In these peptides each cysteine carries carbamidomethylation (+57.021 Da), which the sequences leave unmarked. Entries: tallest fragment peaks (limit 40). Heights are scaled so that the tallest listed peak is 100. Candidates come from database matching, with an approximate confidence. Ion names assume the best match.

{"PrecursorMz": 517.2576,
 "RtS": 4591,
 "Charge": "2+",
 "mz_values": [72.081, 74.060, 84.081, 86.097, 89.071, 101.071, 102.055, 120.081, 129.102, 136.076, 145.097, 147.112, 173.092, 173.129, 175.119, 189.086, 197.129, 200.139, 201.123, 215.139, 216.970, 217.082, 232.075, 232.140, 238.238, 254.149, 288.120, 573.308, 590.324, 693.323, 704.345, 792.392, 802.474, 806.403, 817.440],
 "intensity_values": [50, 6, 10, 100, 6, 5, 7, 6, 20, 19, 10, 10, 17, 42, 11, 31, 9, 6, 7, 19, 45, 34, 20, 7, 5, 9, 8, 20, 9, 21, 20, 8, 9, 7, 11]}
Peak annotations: immonium L/I = 86.097, immonium E = 102.055, y1 = 175.119, a2 = 189.086, b2 = 217.082, y2 = 232.140, y5 = 573.308, y6 = 704.345, y7 = 817.440
Leading candidate: SELMNNLGR (99%)
Error: -1.5 ppm
Explained intensity: 39%
Backbone bonds with an ion: 5 of 8
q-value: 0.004
Source protein: Heat shock protein (THAPSDRAFT_268500, B8BY36)
Location: 152-160
Precursor neutral mass: 1032.501 Da

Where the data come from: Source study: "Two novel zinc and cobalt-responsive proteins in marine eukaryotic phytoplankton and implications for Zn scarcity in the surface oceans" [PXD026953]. The sample: organism: Thalassiosira pseudonana; strain: CCMP1335; material: whole cells; treatment: zinc added (no cobalt); time: log phase; medium: EDTA-buffered trace metal seawater medium. Protein digestion was performed with trypsin. The spectra were recorded on Q Exactive.